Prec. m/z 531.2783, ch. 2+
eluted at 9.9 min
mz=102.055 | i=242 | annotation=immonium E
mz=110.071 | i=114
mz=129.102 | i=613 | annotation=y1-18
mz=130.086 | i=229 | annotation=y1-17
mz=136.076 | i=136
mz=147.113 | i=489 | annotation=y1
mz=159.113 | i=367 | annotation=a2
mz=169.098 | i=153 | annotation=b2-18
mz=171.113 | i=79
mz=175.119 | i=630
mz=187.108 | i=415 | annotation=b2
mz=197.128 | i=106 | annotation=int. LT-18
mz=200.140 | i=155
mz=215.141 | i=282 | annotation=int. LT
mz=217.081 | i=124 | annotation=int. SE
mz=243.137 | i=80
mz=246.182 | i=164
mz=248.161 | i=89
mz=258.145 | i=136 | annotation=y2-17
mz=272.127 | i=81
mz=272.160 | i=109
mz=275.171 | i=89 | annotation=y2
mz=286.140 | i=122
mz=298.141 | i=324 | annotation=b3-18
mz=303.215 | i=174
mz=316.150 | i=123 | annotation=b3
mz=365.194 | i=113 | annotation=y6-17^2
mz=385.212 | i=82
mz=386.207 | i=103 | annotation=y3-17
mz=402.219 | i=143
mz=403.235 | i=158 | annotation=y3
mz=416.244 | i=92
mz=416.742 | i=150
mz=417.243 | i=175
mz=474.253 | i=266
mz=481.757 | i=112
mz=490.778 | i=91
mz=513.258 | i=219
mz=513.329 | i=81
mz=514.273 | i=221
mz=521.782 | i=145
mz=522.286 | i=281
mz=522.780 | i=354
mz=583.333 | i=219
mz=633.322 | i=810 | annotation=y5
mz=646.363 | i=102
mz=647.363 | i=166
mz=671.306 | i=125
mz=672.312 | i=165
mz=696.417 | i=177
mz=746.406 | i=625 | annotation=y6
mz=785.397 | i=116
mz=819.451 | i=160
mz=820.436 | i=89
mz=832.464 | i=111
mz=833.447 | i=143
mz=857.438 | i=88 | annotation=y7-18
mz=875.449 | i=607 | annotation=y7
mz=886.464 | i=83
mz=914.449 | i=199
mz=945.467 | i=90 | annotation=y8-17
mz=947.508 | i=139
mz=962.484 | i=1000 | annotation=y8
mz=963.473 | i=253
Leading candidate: VSELTEQQK (0.99)
Molecular formula: C44H76N12O18
Calculated monoisotopic mass: 1060.5401 Da
Bond coverage: 7 of 8
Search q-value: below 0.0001
Source protein: Peptidase S8 and S53 subtilisin kexin sedolisin (Celly_1303, F0RH90)
Position in protein: 43-51
Measured neutral mass: 1060.542 Da
Order taken from the database: T5-E6

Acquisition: Organisms in this study: Cellulophaga lytica and Pseudosulfitobacter pseudonitzschiae. Recorded for this sample: material: cells from agar colonies; medium: RMAR agar (1.2% agar). Digestion was done with trypsin. Measured on Orbitrap Exploris 480 (HCD).